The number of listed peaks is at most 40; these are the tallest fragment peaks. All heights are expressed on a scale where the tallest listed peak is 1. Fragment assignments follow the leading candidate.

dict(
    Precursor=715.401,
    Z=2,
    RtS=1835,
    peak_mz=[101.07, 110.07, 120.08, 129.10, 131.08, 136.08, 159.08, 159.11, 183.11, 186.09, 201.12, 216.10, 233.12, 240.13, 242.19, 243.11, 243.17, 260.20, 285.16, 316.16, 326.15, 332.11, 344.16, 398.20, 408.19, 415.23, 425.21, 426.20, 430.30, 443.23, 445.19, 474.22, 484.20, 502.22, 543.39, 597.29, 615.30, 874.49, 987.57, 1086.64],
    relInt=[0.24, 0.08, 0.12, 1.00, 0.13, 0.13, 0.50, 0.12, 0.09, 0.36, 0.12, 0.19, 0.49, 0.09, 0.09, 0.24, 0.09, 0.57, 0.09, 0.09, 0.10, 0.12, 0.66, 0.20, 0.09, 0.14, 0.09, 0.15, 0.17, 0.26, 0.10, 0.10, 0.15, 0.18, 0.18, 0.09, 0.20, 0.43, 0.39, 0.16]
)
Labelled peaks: y2 +KL = 260.20; y4 +GI = 430.30; y5 +L = 543.39; y8 +SED = 874.49; y9 +I = 987.57; y10 +V = 1086.64; b2 +TG = 159.08; b3 +G = 216.10; b4 +Q = 344.16; b5 +V = 443.23; y2-H2O = 242.19; y2-NH3 = 243.17; b4-H2O = 326.15; b5-H2O = 425.21; b5-NH3 = 426.20; a2 = 131.08; a4 = 316.16; a5 = 415.23; int. IS-H2O = 183.11; int. GQ = 186.09; int. IS = 201.12; int. GGQ = 243.11; int. GQV = 285.16; int. SED = 332.11; int. ISED = 445.19; imm Q = 101.07
Candidate: TGGQVISEDLGIKL
Confidence in the match: 99%
Lower-ranked matches: n/a
Chemical formula: C62H108N16O22; Monoisotopic mass: 1428.7824 Da; Intensity explained: 65%; Bonds covered: 8 of 13; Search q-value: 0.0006; Organism: Nitrospira moscoviensis; Neutral mass: 1428.787 Da; Stretches of unproven order: T1-G2, S7-D9, G11-I12, K13-L14

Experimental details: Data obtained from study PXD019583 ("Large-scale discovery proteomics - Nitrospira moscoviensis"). Sample source (organism): Nitrospira moscoviensis. Experimental condition: strain: M-1; genome: NZ_CP011801.1; material: cells; medium: NOB mineral salts medium with nitrite; setting: membrane bioreactor, steady state; extract: membrane protein fraction (DDM solubilised). Protease used: chymotrypsin. Acquisition was done on Q Exactive.